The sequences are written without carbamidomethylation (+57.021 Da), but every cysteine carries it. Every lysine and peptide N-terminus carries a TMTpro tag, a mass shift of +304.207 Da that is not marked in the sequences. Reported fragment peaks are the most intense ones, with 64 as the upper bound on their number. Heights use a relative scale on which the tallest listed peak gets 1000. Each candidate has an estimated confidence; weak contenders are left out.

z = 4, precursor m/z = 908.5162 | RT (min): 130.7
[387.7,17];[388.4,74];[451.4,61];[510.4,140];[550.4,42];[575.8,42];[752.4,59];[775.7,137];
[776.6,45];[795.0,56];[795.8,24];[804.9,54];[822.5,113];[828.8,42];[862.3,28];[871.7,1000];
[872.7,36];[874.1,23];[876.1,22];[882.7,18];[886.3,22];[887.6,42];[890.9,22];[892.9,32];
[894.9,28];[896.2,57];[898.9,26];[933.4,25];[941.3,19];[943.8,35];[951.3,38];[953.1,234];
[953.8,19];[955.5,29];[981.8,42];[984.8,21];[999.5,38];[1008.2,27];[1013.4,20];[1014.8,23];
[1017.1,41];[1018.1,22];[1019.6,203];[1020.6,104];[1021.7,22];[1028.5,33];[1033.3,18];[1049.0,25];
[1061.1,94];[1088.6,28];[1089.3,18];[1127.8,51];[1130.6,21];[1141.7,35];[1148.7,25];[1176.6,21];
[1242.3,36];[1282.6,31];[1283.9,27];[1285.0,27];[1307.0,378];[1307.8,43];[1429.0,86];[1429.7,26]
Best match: NIVHCDLKPENVLLASAEPFPQVK
Match confidence: 99%
Calculated mass: 3630.0425 Da | Precursor error: -1.9 ppm | Bond coverage: 7 of 23 | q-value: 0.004 | Source protein: Serine/threonine-protein kinase D3 (PRKD3, O94806) | Residues: 694-717 | Precursor neutral mass: 3630.036 Da | Order taken from the database: N1-V12, A15-A17, P19-F20, P21-Q22
Matched peaks: y1 451.4; y6++ 510.4; y2 550.4; y4 775.7; y4 13C 776.6; b17-H2O+++ 822.5; b18+++ 871.7; b20+++ 953.1; b12++ 1014.8; y6 1019.6; y6 13C 1020.6; b23+++ 1061.1; b14++ 1127.8; y7-H2O 1130.6; y7 1148.7; b17++ 1242.3; b18++ or y9 1307.0; b20++ 1429.0

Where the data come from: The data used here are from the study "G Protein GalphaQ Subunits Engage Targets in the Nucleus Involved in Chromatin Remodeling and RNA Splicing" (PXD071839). Taxon: Homo sapiens. Recorded for this sample: strain: HEK293A; material: cells; extract: streptavidin pulldown of biotinylated proteins; multiplexed conditions: Galphaq(Q209L)-TurboID, Galphaq(wild type)-TurboID, TurboID-CaaX control. Digested with trypsin. Instrument used: Orbitrap Fusion. Fragmentation used: CID. MS2 resolution: low (0.5 m/z tolerance).